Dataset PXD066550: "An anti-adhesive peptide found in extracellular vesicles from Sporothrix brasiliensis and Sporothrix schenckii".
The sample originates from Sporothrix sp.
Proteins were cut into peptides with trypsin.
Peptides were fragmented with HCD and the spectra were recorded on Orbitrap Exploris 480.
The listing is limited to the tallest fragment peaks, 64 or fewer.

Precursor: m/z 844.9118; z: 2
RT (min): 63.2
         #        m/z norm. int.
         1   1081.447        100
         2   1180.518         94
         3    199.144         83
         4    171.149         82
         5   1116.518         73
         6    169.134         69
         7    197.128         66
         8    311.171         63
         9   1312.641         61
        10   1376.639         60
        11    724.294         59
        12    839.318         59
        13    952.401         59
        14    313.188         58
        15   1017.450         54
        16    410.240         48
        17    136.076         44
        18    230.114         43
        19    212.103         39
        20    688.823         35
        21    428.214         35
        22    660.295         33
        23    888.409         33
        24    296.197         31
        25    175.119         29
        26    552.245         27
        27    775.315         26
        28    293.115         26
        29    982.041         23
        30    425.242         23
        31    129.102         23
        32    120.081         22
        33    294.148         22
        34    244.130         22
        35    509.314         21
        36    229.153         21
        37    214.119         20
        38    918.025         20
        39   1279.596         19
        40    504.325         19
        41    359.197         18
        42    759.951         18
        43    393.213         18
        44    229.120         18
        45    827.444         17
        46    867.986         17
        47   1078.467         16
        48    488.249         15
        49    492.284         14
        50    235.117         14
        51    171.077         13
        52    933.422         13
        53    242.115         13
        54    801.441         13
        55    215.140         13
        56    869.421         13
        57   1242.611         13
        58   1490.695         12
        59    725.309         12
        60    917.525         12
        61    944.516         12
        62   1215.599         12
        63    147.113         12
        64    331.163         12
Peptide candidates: {"VVNPVVELDGDEM(+15.99)TR": "99%"}
Modifications: oxidation on M13
Chemical formula: C70H117N19O27S
Precursor error: +0.2 ppm
Intensity explained: 70%
Bonds covered: 10 of 14
Residues the ladder does not order: G10-D11, E12-T14
Ion assignments: [(169.134, "internal PV-CO"), (171.149, "a2"), (175.119, "y1"), (197.128, "internal PV"), (199.144, "b2"), (212.103, "internal NP"), (214.119, "internal VN"), (229.120, "internal VE"), (296.197, "internal PVV"), (311.171, "internal VNP"), (313.188, "b3"), (393.213, "b4-NH3"), (410.240, "b4"), (425.242, "internal PVVE"), (488.249, "y4-CH4SO"), (492.284, "b5-NH3"), (509.314, "b5"), (552.245, "y4"), (660.295, "y6-CH4SO"), (688.823, "y12++"), (724.294, "y6"), (839.318, "y7"), (888.409, "y8-CH4SO"), (952.401, "y8"), (1017.450, "y9-CH4SO"), (1081.447, "y9"), (1116.518, "y10-CH4SO"), (1180.518, "y10"), (1279.596, "y11"), (1312.641, "y12-CH4SO"), (1376.639, "y12")]